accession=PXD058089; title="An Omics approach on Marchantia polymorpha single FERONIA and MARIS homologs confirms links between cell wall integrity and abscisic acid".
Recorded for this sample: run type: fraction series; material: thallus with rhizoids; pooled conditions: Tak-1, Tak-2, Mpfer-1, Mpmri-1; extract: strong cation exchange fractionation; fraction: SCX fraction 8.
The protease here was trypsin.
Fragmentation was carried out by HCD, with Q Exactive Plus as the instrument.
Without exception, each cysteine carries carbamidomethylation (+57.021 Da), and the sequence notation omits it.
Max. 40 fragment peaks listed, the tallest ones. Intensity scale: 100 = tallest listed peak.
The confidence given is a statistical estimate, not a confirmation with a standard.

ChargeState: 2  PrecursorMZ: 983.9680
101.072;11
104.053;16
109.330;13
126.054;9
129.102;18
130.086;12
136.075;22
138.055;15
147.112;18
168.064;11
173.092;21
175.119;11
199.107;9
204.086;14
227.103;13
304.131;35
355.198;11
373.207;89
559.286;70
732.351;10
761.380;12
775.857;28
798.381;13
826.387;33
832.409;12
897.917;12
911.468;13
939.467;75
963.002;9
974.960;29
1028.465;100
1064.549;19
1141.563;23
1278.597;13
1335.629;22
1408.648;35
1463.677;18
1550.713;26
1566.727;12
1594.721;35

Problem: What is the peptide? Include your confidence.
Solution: TAMLSGAGHLPQEDWPEK (confidence 99%)

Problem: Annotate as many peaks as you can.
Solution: 147.112 -> y1, 373.207 -> y3, 559.286 -> y4, 1028.465 -> y8, 1141.563 -> y9, 1278.597 -> y10, 1335.629 -> y11, 1463.677 -> y13, 732.351 -> y13++, 1550.713 -> y14, 775.857 -> y14++, 832.409 -> y15++, 897.917 -> y16++, 173.092 -> b2, 304.131 -> b3, 826.387 -> b9, 939.467 -> b10, 1408.648 -> b14, 1594.721 -> b15, 129.102 -> y1-H2O, 130.086 -> y1-NH3, 355.198 -> y3-H2O, 911.468 -> a10, 1566.727 -> a15, 974.960 -> parent-H2O++, 199.107 -> internal PE-CO, 227.103 -> internal PE, 101.072 -> imm. Q, 104.053 -> imm. M